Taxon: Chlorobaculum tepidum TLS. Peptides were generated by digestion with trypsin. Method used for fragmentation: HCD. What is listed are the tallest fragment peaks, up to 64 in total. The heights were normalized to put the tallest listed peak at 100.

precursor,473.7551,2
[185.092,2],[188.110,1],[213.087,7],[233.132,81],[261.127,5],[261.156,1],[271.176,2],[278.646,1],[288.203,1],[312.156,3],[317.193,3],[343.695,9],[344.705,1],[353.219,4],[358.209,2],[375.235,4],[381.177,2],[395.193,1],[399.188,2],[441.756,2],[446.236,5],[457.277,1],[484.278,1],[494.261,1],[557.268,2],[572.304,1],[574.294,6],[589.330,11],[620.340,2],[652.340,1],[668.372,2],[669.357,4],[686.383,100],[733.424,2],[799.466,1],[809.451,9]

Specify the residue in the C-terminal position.
Arginine (R).

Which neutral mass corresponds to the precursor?
Subtract 1.00728 from the m/z and multiply the result by 2: 945.496 Da.

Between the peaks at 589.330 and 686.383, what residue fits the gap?
Taking the difference yields 97.053, in agreement with proline (P), residue mass 97.053.

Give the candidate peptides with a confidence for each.
M[+15.9949]IPDVSLR (confidence 99%)

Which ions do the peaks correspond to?
y2: 288.203
y3: 375.235
y5: 589.330
y6: 686.383
y6++: 343.695
y7: 799.466
b2: 261.127
y2-NH3: 271.176
y3-NH3: 358.209
y4-NH3: 457.277
y5-NH3: 572.304
y6-H2O: 668.372
y6-NH3: 669.357
a2: 233.132
parent-CH4SO++: 441.756
int PD-CO: 185.092
int PD: 213.087
int PDV: 312.156
int PDVS: 399.188
Likely also present: KKTDFILQEAAR, charge 3, m/z 473.94; its peaks: y3 317.193, y4 446.236, y5 574.294, b5 620.340, b6 733.424